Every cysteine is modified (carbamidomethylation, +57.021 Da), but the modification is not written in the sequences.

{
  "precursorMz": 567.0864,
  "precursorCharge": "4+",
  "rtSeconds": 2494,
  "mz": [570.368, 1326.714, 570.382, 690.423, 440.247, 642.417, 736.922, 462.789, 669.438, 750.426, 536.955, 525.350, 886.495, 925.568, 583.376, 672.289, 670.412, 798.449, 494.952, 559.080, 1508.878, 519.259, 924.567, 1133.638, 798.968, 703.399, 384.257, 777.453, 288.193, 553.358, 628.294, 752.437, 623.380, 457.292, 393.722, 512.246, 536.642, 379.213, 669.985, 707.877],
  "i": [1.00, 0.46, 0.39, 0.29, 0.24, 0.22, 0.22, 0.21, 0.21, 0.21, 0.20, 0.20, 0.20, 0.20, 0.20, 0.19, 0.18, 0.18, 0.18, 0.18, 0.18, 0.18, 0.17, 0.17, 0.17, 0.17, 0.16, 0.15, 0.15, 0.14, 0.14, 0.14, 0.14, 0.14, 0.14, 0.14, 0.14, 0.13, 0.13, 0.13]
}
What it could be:
* KLDLTVSEVDKLTGPVIGRPK (prob. 90%)
Formula: C101H177N27O31
Calculated monoisotopic mass: 2264.3104 Da
Error: +2.7 ppm
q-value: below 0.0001
Assignments:
457.292: y4
570.368: y5
669.438: y6
924.567: y9
462.789: y9^2
583.376: y11^2
690.423: y13^2
1508.878: y14
798.449: y15^2
670.412: b6
886.495: b8
750.426: b14^2
642.417: a6
925.568: y9 isotope

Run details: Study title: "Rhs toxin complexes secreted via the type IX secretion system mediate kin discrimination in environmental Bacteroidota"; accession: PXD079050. The biological source of the sample is Chryseobacterium nematophagum. The sample: material: culture supernatant (secreted proteins); time: overnight culture; extract: TCA precipitation. Proteins were digested with trypsin. The mass spectrometer used for acquisition was timsTOF HT.